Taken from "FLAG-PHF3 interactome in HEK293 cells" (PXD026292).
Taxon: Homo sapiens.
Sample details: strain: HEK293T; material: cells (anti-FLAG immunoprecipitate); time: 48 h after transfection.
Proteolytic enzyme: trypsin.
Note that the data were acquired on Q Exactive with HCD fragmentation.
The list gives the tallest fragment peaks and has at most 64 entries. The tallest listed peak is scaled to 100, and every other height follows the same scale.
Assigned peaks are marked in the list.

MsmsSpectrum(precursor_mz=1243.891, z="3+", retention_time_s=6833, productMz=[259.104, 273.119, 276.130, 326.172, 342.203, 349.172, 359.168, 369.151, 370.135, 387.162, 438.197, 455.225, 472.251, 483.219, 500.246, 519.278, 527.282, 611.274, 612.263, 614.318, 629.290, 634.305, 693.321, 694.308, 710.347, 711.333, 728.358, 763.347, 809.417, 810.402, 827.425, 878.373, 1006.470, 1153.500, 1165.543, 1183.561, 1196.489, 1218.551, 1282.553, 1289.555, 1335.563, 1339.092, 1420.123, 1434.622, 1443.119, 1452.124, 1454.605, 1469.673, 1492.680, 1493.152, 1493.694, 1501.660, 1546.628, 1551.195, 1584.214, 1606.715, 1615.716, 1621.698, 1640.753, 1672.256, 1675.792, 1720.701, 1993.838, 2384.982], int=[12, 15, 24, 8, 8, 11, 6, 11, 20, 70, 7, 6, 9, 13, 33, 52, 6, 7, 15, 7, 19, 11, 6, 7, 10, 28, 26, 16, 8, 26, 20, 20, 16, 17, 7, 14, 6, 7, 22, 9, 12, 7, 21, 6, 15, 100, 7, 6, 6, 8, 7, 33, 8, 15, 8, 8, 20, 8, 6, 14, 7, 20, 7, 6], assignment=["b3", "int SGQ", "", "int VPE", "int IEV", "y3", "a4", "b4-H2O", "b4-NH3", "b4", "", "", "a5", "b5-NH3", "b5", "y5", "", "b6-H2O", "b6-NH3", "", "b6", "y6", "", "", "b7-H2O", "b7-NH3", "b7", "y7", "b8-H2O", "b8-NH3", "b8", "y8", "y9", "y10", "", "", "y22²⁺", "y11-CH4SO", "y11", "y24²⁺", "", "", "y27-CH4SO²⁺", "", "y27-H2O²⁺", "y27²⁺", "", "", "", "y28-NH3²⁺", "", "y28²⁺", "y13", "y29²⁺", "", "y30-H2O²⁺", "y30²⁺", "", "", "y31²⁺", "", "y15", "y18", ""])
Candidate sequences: {"NSGQIEVVPEVSVSSSHSSVSSC(+47.98)LEM(+15.99)KDEDGLDSK": 0.85}
Matched intensity: 83%; Bond coverage: 19 of 34; Protein match: PHD finger protein 3 (PHF3, Q92576); Residues: 203-237; Precursor neutral mass: 3728.651 Da